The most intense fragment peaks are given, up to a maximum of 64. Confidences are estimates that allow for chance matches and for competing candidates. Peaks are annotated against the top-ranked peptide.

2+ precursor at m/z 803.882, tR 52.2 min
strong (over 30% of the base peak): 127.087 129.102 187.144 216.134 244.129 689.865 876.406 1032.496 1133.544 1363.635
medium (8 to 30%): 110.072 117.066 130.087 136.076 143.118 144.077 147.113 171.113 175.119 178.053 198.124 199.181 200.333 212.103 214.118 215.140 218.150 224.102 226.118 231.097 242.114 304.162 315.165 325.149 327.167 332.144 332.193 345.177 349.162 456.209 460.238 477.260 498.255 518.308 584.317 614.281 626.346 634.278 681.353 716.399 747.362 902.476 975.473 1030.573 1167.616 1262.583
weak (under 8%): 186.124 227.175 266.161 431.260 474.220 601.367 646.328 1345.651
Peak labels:
| m/z | ion |
|---|---|
| 175.119 | y(1) |
| 304.162 | y(2) |
| 634.278 | y(5) |
| 747.362 | y(6) |
| 876.406 | y(7) |
| 975.473 | y(8) |
| 1032.496 | y(9) |
| 1133.544 | y(10) |
| 1262.583 | y(11) |
| 1363.635 | y(12) |
| 244.129 | b(2) |
| 345.177 | b(3) |
| 474.220 | b(4) |
| 226.118 | b(2)-H2O |
| 327.167 | b(3)-H2O |
| 456.209 | b(4)-H2O |
| 614.281 | b(6)-H2O |
| 117.066 | a(1) |
| 216.134 | a(2) |
| 231.097 | internal TE |
| 315.165 | internal LSN |
| 332.144 | internal TET |
Peptide: [Carbamidomethyl]-SVTETGVELSNEER (prob. 60%); or something else (prob. 40%)
Precursor neutral mass: 1605.749 Da

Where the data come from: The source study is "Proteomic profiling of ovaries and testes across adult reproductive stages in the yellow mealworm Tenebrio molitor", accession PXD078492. This sample is of Tenebrio molitor origin. Sample details: material: ovary; time: 1 days post-eclosion. Digestion protease: trypsin. Instrument: Q Exactive HF (fragmentation by HCD).